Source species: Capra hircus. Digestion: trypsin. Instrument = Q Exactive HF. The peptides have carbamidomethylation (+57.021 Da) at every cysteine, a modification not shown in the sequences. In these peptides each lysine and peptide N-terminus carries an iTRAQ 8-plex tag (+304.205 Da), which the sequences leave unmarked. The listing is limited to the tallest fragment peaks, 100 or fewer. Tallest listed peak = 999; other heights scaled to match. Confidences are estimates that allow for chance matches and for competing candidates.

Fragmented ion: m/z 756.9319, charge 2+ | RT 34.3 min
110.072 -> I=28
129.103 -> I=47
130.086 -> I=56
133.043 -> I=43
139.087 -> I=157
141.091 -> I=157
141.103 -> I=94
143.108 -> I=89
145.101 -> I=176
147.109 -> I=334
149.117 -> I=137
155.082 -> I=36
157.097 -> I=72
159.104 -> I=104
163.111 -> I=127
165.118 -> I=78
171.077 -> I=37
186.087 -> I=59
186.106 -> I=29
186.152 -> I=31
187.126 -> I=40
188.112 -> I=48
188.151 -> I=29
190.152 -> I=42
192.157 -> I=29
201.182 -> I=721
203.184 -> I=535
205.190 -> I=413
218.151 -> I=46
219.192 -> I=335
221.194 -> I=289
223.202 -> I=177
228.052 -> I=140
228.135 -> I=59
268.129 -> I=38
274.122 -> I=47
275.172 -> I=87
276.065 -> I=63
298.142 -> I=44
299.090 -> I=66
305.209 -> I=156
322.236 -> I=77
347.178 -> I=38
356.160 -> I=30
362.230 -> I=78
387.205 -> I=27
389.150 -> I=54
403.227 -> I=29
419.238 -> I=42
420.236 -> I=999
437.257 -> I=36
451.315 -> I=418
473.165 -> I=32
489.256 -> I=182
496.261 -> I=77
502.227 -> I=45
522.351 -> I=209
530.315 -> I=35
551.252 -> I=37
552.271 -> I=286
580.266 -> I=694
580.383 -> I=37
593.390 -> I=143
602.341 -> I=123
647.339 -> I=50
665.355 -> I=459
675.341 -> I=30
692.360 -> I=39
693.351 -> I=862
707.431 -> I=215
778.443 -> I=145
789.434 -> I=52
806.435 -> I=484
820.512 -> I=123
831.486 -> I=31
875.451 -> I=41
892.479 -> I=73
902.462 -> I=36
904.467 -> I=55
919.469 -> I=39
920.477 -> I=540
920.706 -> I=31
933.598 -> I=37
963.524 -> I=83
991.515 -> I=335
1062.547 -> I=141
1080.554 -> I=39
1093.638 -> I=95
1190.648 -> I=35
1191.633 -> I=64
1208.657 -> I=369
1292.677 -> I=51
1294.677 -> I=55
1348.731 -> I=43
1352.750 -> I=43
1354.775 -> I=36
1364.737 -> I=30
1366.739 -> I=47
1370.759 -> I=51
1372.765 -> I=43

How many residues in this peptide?
8 residues in total.

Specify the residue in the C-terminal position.
Lysine (K).

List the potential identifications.
1. DCLINAAK (almost certain)

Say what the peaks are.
{"imm(C(cam))": 133.043, "internal-NA": 186.087, "internal-IN": 228.135, "internal-CL": 274.122, "tag ion": 305.209, "internal-CLI": 387.205, "b1": 420.236, "y1": 451.315, "y2": 522.351, "a2": 552.271, "b2": 580.266, "y3": 593.390, "a3": 665.355, "b3-H2O": 675.341, "b3": 693.351, "y4": 707.431, "a4": 778.443, "b4": 806.435, "y5": 820.512, "a5": 892.479, "b5-H2O": 902.462, "b5": 920.477, "y6": 933.598, "a6": 963.524, "b6": 991.515, "b7": 1062.547, "y7": 1093.638}